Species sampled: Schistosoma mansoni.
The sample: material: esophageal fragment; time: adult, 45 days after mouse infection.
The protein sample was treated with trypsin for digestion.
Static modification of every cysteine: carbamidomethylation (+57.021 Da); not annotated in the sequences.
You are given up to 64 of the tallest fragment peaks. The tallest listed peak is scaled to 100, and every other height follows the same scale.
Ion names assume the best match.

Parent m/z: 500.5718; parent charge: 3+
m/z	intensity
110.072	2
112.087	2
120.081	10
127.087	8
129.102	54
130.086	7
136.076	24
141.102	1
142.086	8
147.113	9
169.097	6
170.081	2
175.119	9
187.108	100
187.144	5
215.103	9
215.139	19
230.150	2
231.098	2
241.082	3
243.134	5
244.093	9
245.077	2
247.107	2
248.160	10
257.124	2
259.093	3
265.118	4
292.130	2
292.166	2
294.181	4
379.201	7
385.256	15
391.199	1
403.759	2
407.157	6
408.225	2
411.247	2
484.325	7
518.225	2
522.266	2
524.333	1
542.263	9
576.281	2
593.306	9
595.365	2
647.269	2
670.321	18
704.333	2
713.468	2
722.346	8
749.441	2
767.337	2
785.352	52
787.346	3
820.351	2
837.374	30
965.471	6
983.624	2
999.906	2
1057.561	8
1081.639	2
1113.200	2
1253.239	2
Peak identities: 147.113 = y(1), 294.181 = y(2), 408.225 = y(3), 522.266 = y(4), 593.306 = y(5), 722.346 = y(6), 837.374 = y(7), 965.471 = y(8), 243.134 = b(2), 129.102 = y(1)-H2O, 130.086 = y(1)-NH3, 391.199 = y(3)-NH3, 576.281 = y(5)-NH3, 704.333 = y(6)-H2O, 820.351 = y(7)-NH3, 215.139 = a(2), 120.081 = immonium F, 136.076 = immonium Y
Peptide: LEEYKDEANNFK
Probability: 0.99
Other candidates: none
Formula: C66H98N16O24; Theoretical neutral mass: 1498.6940 Da; Mass error: -0.3 ppm; Backbone bonds with an ion: 9 of 11; Source protein: Kinesin heavy chain (A0A3Q0KBF8); Protein's organism: Schistosoma mansoni; Precursor neutral mass: 1498.694 Da; Residues the ladder does not order: L1-E2, E3-Y4
Another precursor seems to contribute: KTLVDNDTKVPLR (3+), giving 175.119 = y(1), 230.150 = b(2), 385.256 = y(3), 484.325 = y(4), 713.468 = y(6), 1057.561 = y(9)